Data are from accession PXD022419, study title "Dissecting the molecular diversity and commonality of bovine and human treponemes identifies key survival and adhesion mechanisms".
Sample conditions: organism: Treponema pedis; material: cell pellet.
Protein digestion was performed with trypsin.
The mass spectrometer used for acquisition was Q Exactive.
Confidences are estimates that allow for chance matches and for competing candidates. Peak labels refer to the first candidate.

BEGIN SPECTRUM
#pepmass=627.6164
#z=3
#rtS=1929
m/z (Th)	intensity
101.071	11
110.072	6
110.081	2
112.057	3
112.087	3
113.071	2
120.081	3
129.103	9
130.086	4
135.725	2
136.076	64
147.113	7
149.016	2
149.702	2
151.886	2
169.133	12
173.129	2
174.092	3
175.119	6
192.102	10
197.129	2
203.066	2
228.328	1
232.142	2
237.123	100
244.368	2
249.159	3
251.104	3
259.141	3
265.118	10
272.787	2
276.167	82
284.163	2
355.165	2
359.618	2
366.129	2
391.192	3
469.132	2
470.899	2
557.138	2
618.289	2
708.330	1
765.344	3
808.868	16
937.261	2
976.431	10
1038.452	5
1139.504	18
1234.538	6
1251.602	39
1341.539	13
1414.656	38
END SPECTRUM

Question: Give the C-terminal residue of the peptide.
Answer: R = arginine.

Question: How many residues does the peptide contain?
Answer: The peptide has 15 residues.

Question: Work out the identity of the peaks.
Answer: [(175.12, "y1 +R"), (276.17, "y2 +T"), (391.19, "y3 +D"), (1251.60, "y10"), (1414.66, "y11 +Y"), (765.34, "y12++ +D"), (808.87, "y13++ +S"), (265.12, "b2 +TY"), (259.14, "y2-NH3"), (1038.45, "y8-NH3"), (237.12, "a2"), (169.13, "internal PV-CO"), (197.13, "internal PV"), (203.07, "internal SD"), (251.10, "internal YS"), (366.13, "internal YSD"), (112.09, "immonium R-NH3"), (136.08, "immonium Y")]

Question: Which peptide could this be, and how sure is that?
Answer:
1. TYSDYPVSEEYRDTR [confident]

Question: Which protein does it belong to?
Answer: Flagellar protein FliL (fliL, S6A300, Treponema pedis), residues 65 to 79.

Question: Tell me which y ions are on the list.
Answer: y1, y2, y3, y10, y11, y12 and y13.

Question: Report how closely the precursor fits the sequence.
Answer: With a calculated m/z of 627.6148, the error comes to +2.6 ppm.